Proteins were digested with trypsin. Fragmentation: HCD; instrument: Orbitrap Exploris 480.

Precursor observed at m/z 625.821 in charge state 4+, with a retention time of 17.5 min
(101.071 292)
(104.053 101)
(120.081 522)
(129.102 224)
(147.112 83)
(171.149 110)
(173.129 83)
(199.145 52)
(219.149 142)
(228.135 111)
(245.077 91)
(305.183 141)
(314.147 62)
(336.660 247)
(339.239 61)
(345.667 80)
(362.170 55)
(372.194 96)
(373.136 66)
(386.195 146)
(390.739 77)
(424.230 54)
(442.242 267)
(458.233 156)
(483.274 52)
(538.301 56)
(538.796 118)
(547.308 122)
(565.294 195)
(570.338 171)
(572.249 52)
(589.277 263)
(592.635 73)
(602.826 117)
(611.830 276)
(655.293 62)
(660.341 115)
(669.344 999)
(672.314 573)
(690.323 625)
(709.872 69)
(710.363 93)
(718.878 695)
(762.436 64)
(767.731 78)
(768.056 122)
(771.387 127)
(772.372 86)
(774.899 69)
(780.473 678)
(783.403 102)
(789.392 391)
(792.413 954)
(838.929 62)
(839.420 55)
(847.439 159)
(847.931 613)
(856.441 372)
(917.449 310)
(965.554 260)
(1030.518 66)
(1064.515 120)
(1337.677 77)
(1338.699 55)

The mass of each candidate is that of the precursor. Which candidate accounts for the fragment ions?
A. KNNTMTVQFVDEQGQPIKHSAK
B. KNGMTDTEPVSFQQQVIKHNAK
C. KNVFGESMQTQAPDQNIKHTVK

Choose A, KNNTMTVQFVDEQGQPIKHSAK.

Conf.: almost certain
What each peak is: 147.112 = y1 +K; 305.183 = y3 +SA; 442.242 = y4 +H; 570.338 = y5 +K; 780.473 = y7 +PI; 390.739 = y7^2; 965.554 = y9 +GQ; 483.274 = y9^2; 547.308 = y10^2 +Q; 611.830 = y11^2 +E; 1337.677 = y12 +D; 669.344 = y12^2; 718.878 = y13^2 +V; 792.413 = y14^2 +F; 856.441 = y15^2 +Q; 458.233 = b4; 589.277 = b5 +M; 690.323 = b6 +T; 345.667 = b6^2; 789.392 = b7 +V; 917.449 = b8 +Q; 1064.515 = b9 +F; 129.102 = y1-H2O; 424.230 = y4-H2O; 538.301 = y10-H2O^2; 538.796 = y10-NH3^2; 602.826 = y11-H2O^2; 660.341 = y12-H2O^2; 709.872 = y13-H2O^2; 710.363 = y13-NH3^2; 783.403 = y14-H2O^2; 847.439 = y15-H2O^2; 847.931 = y15-NH3^2; 572.249 = b5-NH3; 672.314 = b6-H2O; 336.660 = b6-H2O^2; 771.387 = b7-H2O; 772.372 = b7-NH3; 386.195 = b7-H2O^2; 228.135 = internal-VQ; 245.077 = internal-DE; 314.147 = internal-QGQ; 339.239 = internal-PIK; 362.170 = internal-FVD; 373.136 = internal-DEQ; 101.071 = Imm-Q; 104.053 = Imm-M; 120.081 = Imm-F